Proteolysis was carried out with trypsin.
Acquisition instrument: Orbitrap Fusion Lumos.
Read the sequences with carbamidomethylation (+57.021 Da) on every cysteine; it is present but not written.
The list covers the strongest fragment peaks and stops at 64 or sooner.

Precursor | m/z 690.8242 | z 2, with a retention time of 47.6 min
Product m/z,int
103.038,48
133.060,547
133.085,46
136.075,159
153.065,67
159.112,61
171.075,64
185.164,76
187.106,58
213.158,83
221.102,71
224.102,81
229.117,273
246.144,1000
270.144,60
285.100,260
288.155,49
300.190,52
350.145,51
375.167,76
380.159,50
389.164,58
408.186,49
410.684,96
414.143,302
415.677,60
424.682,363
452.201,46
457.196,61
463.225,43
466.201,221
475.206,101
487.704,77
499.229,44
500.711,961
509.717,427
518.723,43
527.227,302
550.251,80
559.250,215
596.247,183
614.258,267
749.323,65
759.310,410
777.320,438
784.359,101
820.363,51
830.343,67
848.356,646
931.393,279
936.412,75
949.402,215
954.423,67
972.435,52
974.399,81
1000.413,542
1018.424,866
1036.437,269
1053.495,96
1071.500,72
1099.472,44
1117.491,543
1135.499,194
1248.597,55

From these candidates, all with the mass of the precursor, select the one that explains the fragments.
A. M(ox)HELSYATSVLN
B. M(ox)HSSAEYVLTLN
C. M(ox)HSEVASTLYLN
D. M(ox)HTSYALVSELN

A, peptide M(ox)HELSYATSVLN. In terms of matched b and y ions, the counts are 16 for A, 5 for B, 6 for C and 7 for D.

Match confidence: highly likely
Lower-ranked matches: MH(ox)ELSYATSVLN - less likely
Ion assignments (top candidate):
y2: 246.144
b9-H2O: 1018.424
b7: 848.356
y1: 133.060
b10-H2O: 1117.491
b6: 777.320
b9-H2O++: 509.717
b6-H2O: 759.310
b7++: 424.682
b4: 527.227
b3: 414.143
b8-H2O: 931.393
y2-NH3: 229.117
b9: 1036.437
b5: 614.258
b2: 285.100
b8-H2O++: 466.201
b8: 949.402
b10-H2O++: 559.250
b10: 1135.499
b5-H2O: 596.247
imm(Y): 136.075
b8++: 475.206
b7-CH4SO: 784.359
int. VL: 213.158
int. VL-CO: 185.164
b10-CH4SO: 1071.500
b2-CH4SO: 221.102
b7-H2O: 830.343
a6: 749.323
int. SV-CO: 159.112
b7-H2O++: 415.677
int. TSV-H2O: 270.144
int. SV: 187.106
b6++: 389.164
b11: 1248.597
b9-CH4SO: 972.435
int. SVL: 300.190
a7: 820.363
b3-CH4SO: 350.145
b6-H2O++: 380.159
int. TSV: 288.155
a4: 499.229
b4-CH4SO: 463.225
b9++: 518.723